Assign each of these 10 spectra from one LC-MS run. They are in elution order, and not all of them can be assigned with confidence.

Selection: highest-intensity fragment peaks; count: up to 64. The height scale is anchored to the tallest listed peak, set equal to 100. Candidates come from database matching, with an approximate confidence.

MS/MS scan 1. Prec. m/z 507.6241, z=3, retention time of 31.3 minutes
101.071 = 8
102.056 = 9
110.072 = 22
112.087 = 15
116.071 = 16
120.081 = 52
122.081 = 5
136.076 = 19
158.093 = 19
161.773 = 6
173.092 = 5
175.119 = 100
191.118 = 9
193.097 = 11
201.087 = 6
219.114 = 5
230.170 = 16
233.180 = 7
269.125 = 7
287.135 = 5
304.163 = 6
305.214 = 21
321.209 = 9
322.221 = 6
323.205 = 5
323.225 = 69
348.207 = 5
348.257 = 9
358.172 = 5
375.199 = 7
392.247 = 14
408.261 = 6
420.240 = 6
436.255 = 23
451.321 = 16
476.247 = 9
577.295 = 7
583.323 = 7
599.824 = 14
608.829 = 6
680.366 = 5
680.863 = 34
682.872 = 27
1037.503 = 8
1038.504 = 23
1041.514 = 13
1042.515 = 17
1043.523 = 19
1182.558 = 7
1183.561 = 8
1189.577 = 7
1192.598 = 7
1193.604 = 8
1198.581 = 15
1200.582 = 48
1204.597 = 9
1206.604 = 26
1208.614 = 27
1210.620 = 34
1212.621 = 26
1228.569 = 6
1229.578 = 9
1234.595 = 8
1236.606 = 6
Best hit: no confident match

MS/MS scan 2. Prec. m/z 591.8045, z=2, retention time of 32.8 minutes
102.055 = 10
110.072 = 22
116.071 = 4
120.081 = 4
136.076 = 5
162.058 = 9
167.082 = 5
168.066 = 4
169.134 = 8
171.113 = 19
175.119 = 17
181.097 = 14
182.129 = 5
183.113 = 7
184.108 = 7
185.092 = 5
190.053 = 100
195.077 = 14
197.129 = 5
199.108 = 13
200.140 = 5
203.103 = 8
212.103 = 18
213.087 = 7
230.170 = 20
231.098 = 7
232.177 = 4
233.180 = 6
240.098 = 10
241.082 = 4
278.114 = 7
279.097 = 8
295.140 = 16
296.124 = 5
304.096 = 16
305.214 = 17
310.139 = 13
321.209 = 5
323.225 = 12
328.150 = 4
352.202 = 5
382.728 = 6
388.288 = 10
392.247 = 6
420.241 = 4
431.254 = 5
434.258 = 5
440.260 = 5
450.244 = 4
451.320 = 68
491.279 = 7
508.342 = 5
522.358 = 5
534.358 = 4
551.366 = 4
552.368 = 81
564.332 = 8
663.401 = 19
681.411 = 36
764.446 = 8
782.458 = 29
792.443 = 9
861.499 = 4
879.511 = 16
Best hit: (+42.01)-M(+15.99)NPTETK(+304.21), good
Theoretical neutral mass: 1181.5923 Da
Protein: Calpastatin (CAST, P20810)
Protein positions: 1-7
Annotated peaks:
102.055 E immonium
162.058 a1
171.113 int. PT-28
181.097 int. PT-18
184.108 int. NP-28
190.053 b1
199.108 int. PT
203.103 int. TE-28
212.103 int. NP
213.087 int. TE-18
231.098 int. TE
240.098 b2-64
304.096 b2
305.214 tag ion
310.139 int. PTE-18
328.150 int. PTE
382.728 y4-18^2
431.254 y5-18^2
440.260 y5^2
451.320 y1
534.358 y2-18
552.368 y2
663.401 y3-18
681.411 y3
764.446 y4-18
782.458 y4
861.499 y5-18
879.511 y5

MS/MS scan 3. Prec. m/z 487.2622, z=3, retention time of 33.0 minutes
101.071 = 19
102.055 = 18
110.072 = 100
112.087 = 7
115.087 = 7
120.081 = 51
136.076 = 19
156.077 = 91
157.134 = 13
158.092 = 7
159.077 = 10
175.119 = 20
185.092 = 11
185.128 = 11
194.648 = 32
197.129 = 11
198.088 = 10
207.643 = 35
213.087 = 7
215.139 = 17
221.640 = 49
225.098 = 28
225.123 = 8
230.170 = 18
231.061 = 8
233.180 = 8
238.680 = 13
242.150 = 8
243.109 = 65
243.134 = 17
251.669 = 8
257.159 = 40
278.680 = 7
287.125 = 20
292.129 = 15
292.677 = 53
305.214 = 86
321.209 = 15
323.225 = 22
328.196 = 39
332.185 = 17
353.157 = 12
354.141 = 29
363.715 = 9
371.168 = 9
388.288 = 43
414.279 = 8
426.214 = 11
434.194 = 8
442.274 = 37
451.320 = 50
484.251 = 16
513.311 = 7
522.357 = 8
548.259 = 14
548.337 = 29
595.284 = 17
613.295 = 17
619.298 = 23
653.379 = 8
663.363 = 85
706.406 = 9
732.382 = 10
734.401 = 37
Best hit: none found

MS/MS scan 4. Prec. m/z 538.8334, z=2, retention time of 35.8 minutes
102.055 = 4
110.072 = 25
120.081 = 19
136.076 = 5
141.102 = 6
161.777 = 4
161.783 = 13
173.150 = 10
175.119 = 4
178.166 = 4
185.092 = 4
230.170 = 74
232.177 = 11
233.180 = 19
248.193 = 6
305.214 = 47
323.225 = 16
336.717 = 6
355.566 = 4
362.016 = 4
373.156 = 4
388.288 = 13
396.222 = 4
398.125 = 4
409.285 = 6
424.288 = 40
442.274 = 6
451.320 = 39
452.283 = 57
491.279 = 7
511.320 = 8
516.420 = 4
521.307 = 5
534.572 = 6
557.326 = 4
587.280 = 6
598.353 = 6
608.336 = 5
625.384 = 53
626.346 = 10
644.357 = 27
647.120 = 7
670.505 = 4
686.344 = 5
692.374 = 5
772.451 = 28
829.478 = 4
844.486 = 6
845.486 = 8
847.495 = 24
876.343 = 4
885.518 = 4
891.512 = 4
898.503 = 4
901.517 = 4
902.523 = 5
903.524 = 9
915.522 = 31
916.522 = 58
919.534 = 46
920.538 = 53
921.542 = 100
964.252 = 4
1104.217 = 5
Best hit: none found

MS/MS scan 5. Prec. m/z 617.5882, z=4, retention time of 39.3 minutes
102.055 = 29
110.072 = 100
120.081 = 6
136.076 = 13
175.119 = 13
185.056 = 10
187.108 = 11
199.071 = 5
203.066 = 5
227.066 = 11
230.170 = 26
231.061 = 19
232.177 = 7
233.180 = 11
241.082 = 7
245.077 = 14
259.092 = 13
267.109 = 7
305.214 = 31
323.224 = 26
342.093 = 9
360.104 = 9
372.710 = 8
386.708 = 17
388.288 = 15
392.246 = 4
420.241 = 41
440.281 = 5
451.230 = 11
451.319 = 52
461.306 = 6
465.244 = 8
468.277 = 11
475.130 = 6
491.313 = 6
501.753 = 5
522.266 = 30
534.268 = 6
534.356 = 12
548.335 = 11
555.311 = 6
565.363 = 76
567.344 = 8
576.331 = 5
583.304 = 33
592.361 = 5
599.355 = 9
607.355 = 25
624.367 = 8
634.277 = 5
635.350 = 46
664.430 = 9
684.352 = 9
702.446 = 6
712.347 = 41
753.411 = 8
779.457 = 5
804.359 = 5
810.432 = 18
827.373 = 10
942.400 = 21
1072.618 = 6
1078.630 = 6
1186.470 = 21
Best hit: unassigned

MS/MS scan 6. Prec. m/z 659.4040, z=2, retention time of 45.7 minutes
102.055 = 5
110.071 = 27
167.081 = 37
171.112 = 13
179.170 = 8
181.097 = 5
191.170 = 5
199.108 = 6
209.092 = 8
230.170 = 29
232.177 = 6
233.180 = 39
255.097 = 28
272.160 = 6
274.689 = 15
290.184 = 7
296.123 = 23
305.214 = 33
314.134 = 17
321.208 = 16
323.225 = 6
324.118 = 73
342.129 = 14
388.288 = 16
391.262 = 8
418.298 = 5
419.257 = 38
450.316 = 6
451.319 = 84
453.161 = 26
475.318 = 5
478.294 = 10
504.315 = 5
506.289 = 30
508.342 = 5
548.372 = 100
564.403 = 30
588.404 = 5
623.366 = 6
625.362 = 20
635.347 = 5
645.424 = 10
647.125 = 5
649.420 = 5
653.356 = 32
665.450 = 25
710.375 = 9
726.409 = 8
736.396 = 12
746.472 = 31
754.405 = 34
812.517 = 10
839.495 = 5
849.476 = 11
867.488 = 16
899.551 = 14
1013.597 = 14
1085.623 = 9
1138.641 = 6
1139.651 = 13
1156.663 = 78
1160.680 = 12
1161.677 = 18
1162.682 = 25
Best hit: (+304.21)-GGSFTIK(+304.21), speculative; (+304.21)-GGSFITK(+304.21), speculative
Annotated peaks (best match):
305.214 tag ion
391.262 a2
419.257 b2
451.319 y1
478.294 a3
506.289 b3
564.403 y2
625.362 a4
635.347 b4-18
653.356 b4
665.450 y3
726.409 a5
736.396 b5-18
754.405 b5
812.517 y4
839.495 a6
849.476 b6-18
867.488 b6
899.551 y5

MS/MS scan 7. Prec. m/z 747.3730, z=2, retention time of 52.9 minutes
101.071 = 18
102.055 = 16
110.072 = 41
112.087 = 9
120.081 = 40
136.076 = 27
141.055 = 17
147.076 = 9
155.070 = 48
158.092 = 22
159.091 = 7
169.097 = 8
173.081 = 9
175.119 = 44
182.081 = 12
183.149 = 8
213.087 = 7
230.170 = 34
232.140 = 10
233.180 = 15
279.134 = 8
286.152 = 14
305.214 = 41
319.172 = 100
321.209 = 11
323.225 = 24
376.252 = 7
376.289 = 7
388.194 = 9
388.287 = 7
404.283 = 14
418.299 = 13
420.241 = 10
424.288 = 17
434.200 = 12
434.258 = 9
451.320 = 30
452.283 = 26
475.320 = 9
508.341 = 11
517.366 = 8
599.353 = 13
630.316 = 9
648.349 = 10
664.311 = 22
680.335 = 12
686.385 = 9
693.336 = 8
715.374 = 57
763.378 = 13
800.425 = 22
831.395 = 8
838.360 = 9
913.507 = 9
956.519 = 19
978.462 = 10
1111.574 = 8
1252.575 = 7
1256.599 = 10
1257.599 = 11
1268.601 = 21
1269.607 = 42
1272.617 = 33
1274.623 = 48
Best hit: (+304.21)-FFSNLM(+15.99)DSGR, firm
Theoretical neutral mass: 1492.7305 Da
Protein: Phosphoglucomutase-like protein 5 (PGM5, Q15124)
Protein positions: 366-375
Annotated peaks:
112.087 R-17 immonium
120.081 F immonium
158.092 y1-17
175.119 y1
232.140 y2
305.214 tag ion
319.172 y3
424.288 a1
434.200 y4
452.283 b1
599.353 b2
686.385 b3
715.374 p-64^2
800.425 b4
831.395 y8-64
913.507 b5
978.462 y9-64
1111.574 b7-64

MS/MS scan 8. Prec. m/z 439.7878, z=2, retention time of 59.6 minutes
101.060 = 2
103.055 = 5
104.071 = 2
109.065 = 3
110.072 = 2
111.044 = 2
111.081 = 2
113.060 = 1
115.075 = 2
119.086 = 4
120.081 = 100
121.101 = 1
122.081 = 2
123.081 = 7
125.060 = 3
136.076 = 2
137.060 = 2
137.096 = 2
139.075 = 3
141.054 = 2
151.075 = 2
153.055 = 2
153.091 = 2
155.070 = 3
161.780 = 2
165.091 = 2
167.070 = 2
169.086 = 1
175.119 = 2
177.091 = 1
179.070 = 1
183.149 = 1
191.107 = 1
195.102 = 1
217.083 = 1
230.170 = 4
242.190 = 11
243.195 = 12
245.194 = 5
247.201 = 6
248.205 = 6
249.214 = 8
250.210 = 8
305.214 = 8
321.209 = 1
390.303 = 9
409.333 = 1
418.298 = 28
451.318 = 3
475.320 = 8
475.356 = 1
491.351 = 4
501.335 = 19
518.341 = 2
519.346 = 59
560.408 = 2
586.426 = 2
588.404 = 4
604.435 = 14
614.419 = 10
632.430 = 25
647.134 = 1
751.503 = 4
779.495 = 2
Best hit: unknown

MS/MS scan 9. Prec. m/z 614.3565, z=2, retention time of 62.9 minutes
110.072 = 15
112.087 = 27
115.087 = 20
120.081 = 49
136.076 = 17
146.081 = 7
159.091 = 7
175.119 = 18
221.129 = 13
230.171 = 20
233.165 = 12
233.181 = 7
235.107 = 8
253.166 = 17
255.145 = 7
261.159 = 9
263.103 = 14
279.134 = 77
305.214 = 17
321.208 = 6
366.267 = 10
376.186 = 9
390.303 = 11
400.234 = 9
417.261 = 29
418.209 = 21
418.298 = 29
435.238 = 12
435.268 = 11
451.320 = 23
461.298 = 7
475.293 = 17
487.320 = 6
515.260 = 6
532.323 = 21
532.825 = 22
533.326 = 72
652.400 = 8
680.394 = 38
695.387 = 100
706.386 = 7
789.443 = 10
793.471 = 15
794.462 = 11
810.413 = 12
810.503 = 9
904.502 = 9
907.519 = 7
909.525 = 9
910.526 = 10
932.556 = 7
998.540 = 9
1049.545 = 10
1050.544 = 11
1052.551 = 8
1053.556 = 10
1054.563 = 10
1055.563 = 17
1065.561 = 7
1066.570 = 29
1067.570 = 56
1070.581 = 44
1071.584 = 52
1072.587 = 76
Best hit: not identified

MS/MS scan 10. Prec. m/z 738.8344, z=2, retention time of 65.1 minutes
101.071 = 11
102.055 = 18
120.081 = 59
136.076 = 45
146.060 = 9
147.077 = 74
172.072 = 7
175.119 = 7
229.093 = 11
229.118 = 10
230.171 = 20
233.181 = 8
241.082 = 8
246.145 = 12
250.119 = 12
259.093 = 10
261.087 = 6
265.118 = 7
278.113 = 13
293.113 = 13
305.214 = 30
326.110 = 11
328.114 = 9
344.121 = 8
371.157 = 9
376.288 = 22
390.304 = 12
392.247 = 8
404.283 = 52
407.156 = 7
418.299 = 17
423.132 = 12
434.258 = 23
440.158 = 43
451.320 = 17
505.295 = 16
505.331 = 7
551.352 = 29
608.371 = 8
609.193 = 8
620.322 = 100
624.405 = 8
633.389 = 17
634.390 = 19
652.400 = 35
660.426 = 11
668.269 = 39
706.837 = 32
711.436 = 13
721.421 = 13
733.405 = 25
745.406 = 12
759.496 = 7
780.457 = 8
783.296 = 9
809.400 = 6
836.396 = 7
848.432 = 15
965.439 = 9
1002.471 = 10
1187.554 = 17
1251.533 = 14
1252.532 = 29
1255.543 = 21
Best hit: none found

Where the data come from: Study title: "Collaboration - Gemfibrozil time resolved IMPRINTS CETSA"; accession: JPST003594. Sample: Homo sapiens. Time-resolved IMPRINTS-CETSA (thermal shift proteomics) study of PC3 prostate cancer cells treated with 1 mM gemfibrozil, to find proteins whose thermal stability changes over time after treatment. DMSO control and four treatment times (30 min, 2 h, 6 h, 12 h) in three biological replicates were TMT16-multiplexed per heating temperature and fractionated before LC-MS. Sample details: strain: PC3; fraction: 17. Protein digestion was performed with trypsin. Mass spectrometer Q Exactive, fragmentation HCD.